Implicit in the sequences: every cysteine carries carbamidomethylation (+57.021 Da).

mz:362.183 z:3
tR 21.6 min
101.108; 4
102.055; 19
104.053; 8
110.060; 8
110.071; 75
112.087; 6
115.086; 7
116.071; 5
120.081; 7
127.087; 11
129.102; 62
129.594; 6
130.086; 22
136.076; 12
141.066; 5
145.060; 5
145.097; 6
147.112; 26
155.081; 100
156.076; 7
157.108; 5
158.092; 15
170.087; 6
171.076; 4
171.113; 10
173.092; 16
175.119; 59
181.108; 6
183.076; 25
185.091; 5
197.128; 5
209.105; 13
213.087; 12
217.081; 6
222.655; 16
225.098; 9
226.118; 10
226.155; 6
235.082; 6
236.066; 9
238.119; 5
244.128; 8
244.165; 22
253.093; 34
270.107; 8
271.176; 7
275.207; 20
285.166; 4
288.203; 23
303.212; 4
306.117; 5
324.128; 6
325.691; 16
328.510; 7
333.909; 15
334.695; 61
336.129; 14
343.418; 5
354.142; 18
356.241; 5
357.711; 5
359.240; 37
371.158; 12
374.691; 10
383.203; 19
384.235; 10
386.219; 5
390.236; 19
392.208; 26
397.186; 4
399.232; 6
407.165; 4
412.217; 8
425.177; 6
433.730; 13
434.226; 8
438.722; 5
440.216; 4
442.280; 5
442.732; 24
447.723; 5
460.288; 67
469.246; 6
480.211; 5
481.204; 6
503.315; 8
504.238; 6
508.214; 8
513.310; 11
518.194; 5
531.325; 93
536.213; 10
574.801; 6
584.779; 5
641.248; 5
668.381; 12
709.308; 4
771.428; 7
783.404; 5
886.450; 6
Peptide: EATDHATALR
Certainty: fairly high
Elemental formula: C44H73N15O17
Theoretical neutral mass: 1083.5309 Da
Share of listed intensity explained: 55%
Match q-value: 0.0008
From protein: Kazrin (KAZN, Q674X7)
Residues: 214-223
Species: Homo sapiens
Stretches of unproven order: E1-A2
Peak labels: 102.055 a1, 110.071 imm H, 112.087 imm R-NH3, 157.108 y1-H2O, 158.092 y1-NH3, 173.092 a2, 175.119 y1, 181.108 internal HA-CO, 183.076 b2-H2O, 209.105 internal HA, 217.081 internal TD, 225.098 internal DH-CO, 226.118 internal ATA-H2O, 244.128 internal ATA, 253.093 internal DH, 271.176 y2-NH3, 288.203 y2, 324.128 internal DHA, 325.691 y6-H2O++, 334.695 y6++, 336.129 internal TDH-H2O, 354.142 internal TDH, 359.240 y3, 383.203 y7-H2O++, 392.208 y7++, 425.177 internal ATDH, 433.730 y8-H2O++, 442.280 y4-H2O, 442.732 y8++, 460.288 y4, 469.246 y9-H2O++, 513.310 y5-H2O, 531.325 y5, 536.213 b5-H2O, 668.381 y6, 783.404 y7

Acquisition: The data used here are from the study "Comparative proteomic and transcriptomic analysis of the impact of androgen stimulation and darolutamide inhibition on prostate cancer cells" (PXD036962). The material is from Homo sapiens. Sample conditions: strain: VCaP; material: prostate cancer cell line. The peptides result from digestion with trypsin. The measurements used Q Exactive Plus as the mass spectrometer and HCD for fragmentation.